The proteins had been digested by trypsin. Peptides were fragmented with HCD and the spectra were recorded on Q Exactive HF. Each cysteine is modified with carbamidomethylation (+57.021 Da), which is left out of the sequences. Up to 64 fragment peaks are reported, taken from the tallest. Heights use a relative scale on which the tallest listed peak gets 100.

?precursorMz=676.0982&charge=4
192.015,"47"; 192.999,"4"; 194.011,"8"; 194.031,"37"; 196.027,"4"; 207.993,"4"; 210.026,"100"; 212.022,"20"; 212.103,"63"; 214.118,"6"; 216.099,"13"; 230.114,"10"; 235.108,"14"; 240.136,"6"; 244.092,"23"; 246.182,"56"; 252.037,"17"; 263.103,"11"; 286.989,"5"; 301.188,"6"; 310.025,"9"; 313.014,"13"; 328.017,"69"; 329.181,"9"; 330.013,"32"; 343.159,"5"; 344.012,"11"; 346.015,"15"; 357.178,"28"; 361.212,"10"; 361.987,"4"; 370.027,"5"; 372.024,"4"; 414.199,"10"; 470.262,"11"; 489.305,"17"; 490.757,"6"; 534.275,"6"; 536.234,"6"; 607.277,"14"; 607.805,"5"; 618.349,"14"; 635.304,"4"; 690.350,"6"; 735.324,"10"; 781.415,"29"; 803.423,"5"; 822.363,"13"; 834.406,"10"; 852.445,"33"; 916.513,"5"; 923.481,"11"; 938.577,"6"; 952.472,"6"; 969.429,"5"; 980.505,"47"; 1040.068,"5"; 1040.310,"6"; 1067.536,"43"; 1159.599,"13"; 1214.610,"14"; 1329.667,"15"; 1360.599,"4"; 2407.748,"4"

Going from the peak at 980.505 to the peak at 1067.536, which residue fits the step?
The spacing comes out at 87.031. That corresponds to serine (S), residue mass 87.032.

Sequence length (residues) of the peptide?
25 residues long.

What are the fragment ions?
- b3-H2O, 212.103
- y2, 246.182
- y9, 980.505
- y10, 1067.536
- y7, 852.445
- y6, 781.415
- internal NEL, 357.178
- y4, 489.305
- y11, 1214.610
- y5, 618.349
- internal SGA, 216.099
- internal NELI, 470.262
- y8, 923.481
- b3, 230.114
- internal AVNE, 414.199
- y3, 361.212
- b4, 329.181
- internal YEKD, 536.234
- y10(2+), 534.275
- y9(2+), 490.757
- y17(2+), 952.472
- a4, 301.188
- y11(2+), 607.805
- internal VNE, 343.159

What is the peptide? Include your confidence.
GTAVNELIKGIEFDFSGAAYEKDVK, almost certain, 99%

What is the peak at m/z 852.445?
m/z 852.445 = y7; the last 7 residues (AYEKDVK), charge 1+.

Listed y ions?
y2, y3, y4, y5, y6, y7, y8, y9, y10, y11 and y17.

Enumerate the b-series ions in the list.
b3 and b4.